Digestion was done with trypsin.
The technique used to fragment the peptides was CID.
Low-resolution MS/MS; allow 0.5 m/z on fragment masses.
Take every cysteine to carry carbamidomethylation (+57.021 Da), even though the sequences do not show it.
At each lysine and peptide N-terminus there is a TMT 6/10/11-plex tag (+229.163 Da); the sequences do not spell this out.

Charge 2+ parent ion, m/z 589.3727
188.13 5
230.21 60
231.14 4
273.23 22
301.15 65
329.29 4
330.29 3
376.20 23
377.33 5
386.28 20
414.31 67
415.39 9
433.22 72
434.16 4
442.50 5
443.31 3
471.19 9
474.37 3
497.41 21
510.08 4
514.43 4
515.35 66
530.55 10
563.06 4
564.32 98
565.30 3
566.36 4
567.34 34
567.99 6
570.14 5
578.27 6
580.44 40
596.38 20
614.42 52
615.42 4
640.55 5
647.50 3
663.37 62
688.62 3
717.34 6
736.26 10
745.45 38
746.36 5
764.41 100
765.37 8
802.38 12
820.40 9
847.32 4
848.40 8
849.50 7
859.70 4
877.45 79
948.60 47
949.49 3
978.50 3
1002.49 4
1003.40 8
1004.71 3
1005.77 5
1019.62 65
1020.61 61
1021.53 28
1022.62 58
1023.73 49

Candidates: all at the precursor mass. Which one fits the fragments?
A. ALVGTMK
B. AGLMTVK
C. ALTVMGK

Answer C: ALTVMGK.

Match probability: 99%
Explained peaks: {"764.41": "y5", "564.32": "y3", "877.45": "y6", "433.22": "y2", "414.31": "b2", "515.35": "b3", "301.15": "b1", "663.37": "y4", "614.42": "b4", "580.44": "parent-H2O^2", "745.45": "b5", "376.20": "y1", "273.23": "a1", "497.41": "b3-H2O", "596.38": "b4-H2O", "386.28": "a2", "802.38": "b6", "415.39": "b2 13C", "765.37": "y5 13C", "377.33": "y1 13C", "615.42": "b4 13C", "434.16": "y2 13C", "565.30": "y3 13C"}